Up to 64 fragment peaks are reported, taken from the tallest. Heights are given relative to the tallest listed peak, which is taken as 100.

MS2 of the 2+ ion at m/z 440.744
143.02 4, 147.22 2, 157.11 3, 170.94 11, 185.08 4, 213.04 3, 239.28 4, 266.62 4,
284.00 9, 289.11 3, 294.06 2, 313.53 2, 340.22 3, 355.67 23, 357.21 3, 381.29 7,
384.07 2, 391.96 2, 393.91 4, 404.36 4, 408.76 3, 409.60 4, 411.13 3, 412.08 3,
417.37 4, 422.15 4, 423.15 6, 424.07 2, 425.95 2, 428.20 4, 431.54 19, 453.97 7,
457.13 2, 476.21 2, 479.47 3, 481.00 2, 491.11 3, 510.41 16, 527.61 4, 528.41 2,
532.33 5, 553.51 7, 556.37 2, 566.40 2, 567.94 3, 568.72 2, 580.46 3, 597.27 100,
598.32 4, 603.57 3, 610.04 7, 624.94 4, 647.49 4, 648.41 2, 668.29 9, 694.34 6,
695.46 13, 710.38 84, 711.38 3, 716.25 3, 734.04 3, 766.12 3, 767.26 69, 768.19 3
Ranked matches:
  LGISESFK, 0.99
Modifications: none
Molecular formula: C40H65N9O13
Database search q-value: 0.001
Observed mass: 879.473 Da
Identified fragments: 597.27 [y5]; 710.38 [y6]; 767.26 [y7]; 355.67 [y6^2]; 431.54 [p-H2O^2]; 510.41 [y4]; 170.94 [b2]; 284.00 [b3]; 381.29 [y3]; 598.32 [y5 13C]; 143.02 [a2]; 716.25 [b7-H2O]; 768.19 [y7 13C]; 711.38 [y6 13C]; 294.06 [y2]

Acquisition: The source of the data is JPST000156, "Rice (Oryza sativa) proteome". The sample derives from Oryza sativa. Sample details: material: undifferentiated cultured cells; extract: tryptic digest; fraction: IEF fraction 4. Enzyme: trypsin. The instrument in this experiment was LTQ Orbitrap. Expect fragment mass errors of up to 0.5 m/z.